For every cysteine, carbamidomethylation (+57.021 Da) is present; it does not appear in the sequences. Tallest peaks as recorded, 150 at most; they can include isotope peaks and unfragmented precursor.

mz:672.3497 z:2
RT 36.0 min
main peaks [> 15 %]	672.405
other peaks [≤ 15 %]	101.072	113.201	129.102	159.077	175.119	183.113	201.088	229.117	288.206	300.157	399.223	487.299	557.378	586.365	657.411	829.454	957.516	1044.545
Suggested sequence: IDASQGDAVAQLR (confident)
Mods: none
Formula: C55H94N18O21
Theoretical neutral mass: 1342.6841 Da
Precursor mass error: +0.6 ppm
Bond coverage: 9 of 12
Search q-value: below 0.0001
Order taken from the database: I1-D2, G6-D7, A10-Q11
Matched peaks:
m/z 101.072: imm. Q
m/z 159.077: AS internal
m/z 175.119: y1
m/z 229.117: b2
m/z 288.206: y2
m/z 300.157: b3
m/z 487.299: y4
m/z 586.365: y5
m/z 657.411: y6
m/z 829.454: y8
m/z 957.516: y9
m/z 1044.545: y10

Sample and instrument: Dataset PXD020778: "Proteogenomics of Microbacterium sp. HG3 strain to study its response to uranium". Taxonomy: Microbacterium sp. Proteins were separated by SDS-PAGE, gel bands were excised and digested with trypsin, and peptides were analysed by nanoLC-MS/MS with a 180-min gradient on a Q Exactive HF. Peptides were generated by digestion with trypsin. Instrument: Q Exactive HF.